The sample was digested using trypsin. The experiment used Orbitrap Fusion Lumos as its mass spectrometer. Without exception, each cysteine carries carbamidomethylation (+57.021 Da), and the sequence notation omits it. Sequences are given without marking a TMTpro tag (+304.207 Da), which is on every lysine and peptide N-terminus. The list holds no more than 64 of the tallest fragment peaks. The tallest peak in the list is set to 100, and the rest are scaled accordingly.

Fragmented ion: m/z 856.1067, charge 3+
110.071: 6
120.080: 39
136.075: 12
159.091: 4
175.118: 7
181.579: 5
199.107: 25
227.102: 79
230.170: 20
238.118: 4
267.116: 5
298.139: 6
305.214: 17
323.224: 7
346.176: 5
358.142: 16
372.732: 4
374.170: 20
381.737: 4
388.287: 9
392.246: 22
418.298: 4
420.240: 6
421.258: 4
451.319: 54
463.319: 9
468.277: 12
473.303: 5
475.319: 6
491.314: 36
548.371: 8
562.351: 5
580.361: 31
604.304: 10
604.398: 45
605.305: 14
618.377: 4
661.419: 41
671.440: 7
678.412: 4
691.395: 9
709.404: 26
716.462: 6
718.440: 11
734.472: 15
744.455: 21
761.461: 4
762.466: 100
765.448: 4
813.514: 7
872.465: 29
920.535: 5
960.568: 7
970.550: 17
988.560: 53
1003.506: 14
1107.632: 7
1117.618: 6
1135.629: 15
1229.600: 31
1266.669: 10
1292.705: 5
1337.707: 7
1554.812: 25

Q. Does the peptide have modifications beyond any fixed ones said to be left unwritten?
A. None to report.

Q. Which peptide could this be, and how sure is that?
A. SVIGTPEFMAPEMYEEK
ID confidence: 99%

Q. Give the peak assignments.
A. 762.466 b5, 227.102 int. PE, 451.319 y1, 988.560 b7, 604.398 b3, 661.419 b4, 120.080 immonium F, 491.314 b2, 580.361 y2, 1229.600 y7, 872.465 y4, 709.404 y3, 199.107 int. TP, 392.246 b1, 744.455 b5-H2O, 374.170 int. PEF, 305.214 intact tag, 970.550 b7-H2O, 358.142 int. PEM, 1135.629 b8, 734.472 a5, 1003.506 y5, 136.075 immonium Y, 1266.669 b9, 463.319 a2, 691.395 y3-H2O, 960.568 a7, 1337.707 b10, 1107.632 a8, 1117.618 b8-H2O, 298.139 int. APE, 562.351 y2-H2O, 473.303 b2-H2O

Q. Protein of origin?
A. Serine/threonine-protein kinase WNK4 (Wnk4, Q80UE6), residues 332 to 348; it is shared, with other genes numbering 1.